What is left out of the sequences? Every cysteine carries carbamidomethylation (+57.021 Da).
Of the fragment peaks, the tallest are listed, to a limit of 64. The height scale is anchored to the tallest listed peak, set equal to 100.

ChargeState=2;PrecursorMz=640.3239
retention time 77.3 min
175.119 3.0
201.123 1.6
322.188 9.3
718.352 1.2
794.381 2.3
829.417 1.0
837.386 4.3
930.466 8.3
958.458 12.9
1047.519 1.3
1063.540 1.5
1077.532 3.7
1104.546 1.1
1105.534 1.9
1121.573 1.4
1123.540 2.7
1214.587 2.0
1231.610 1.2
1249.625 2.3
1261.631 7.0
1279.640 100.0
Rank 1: ASGPLPNIGEFR, carrying a sodium ion in place of a proton (+21.982 Da) at an undetermined site (possible)
Measured neutral mass: 1278.633 Da
Identified fragments: 175.119 y1, 322.188 y2, 837.386 y7-NH3, 930.466 a10, 958.458 b10, 1047.519 y9-NH3, 1077.532 a11, 1104.546 y10-NH3, 1105.534 b11, 1121.573 y10, 1279.640 parent

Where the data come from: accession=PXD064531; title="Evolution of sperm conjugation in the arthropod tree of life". Experimental condition: organism: Cuerna striata; material: spermatostyles (pooled from several males); extract: SDS-PAGE gel slice, in-gel tryptic digest; fraction: gel slice 3. Proteolytic enzyme: trypsin. Spectrometer: Orbitrap Fusion Lumos.